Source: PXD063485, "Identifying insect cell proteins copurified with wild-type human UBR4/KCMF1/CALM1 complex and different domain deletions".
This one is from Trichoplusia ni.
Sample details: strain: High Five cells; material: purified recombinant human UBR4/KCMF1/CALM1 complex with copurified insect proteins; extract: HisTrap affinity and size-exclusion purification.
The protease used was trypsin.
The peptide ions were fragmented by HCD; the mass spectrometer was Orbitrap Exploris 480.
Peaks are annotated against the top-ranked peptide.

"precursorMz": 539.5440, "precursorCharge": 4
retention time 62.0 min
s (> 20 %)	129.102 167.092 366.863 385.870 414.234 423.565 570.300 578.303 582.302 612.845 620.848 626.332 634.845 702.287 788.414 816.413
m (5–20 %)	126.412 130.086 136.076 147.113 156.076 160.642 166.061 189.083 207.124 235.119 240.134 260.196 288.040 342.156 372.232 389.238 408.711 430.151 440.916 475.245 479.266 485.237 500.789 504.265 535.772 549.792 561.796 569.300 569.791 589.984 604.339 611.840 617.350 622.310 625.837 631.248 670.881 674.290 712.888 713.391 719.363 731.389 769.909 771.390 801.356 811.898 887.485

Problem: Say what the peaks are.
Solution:
* 147.113 = y1 +K
* 260.196 = y2 +L
* 389.238 = y3 +E
* 504.265 = y4 +D
* 617.350 = y5 +L
* 731.389 = y6 +N
* 788.414 = y7 +G
* 887.485 = y8 +V
* 500.789 = y9^2 +L
* 549.792 = b9^2
* 366.863 = b9^3
* 578.303 = b10^2 +G
* 385.870 = b10^3
* 634.845 = b11^2 +L
* 423.565 = b11^3
* 712.888 = b13^2 +VG
* 769.909 = b14^2 +N
* 129.102 = y1-H2O
* 130.086 = y1-NH3
* 771.390 = y7-NH3
* 569.300 = b10-H2O^2
* 569.791 = b10-NH3^2
* 625.837 = b11-H2O^2
* 626.332 = b11-NH3^2
* 713.391 = b13^2 13C

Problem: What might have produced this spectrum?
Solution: SQRRRLGEDGLVGNLDELK
Conf.: 99%